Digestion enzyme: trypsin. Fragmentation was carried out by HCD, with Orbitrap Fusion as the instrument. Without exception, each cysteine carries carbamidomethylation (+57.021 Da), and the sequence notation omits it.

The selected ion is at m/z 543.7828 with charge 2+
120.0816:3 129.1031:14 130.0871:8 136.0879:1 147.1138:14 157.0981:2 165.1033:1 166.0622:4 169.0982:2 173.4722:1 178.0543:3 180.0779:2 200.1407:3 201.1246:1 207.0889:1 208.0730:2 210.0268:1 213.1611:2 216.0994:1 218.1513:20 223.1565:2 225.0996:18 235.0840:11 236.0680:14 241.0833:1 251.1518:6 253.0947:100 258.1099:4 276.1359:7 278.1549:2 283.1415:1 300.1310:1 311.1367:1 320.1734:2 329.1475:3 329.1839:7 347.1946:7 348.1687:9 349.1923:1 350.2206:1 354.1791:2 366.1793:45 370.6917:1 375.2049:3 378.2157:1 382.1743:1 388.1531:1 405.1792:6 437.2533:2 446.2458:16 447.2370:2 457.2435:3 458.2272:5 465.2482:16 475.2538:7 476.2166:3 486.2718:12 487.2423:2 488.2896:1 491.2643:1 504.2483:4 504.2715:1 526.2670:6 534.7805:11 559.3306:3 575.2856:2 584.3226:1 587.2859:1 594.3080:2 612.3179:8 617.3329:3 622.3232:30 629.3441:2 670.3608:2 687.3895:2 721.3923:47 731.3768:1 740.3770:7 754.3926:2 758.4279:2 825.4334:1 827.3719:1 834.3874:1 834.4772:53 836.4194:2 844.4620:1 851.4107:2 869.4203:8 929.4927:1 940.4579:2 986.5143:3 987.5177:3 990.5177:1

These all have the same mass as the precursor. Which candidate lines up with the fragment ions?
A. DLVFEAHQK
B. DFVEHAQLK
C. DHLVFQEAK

Select C (DHLVFQEAK).

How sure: confident
Fragment ions: 120.08: immonium F | 129.10: y1-H2O | 130.09: y1-NH3 | 147.11: y1 | 200.14: y2-H2O | 201.12: y2-NH3 | 213.16: int(LV) | 218.15: y2 | 223.16: int(HL-CO) | 225.10: a2 | 235.08: b2-H2O | 251.15: int(HL) | 253.09: b2 | 258.11: int(QE) | 276.14: int(FQ) | 311.14: int(QEA-H2O) | 329.15: int(QEA) | 329.18: y3-H2O | 347.19: y3 | 348.17: b3-H2O | 350.22: int(HLV) | 366.18: b3 | 370.69: b6²⁺ | 375.20: int(VFQ) | 405.18: int(FQE) | 437.25: a4 | 447.24: b4-H2O | 457.24: y4-H2O | 458.23: y4-NH3 | 465.25: b4 | 475.25: y4 | 476.22: int(FQEA) | 486.27: y8²⁺ | 488.29: int(LVFQ) | 504.25: int(VFQE) | 534.78: p-H2O²⁺ | 584.32: a5 | 594.31: b5-H2O | 612.32: b5 | 622.32: y5 | 721.39: y6 | 740.38: b6 | 834.48: y7 | 851.41: b7-H2O | 869.42: b7 | 940.46: b8
Probably mixed in: VGGNAQIPAMK, 2+, precursor 543.29. Ions: 157.10: b2 | 278.15: y2 | 349.19: y3 | 446.25: y4 | 559.33: y5 | 687.39: y6 | 758.43: y7 | 929.49: y9 | 986.51: y10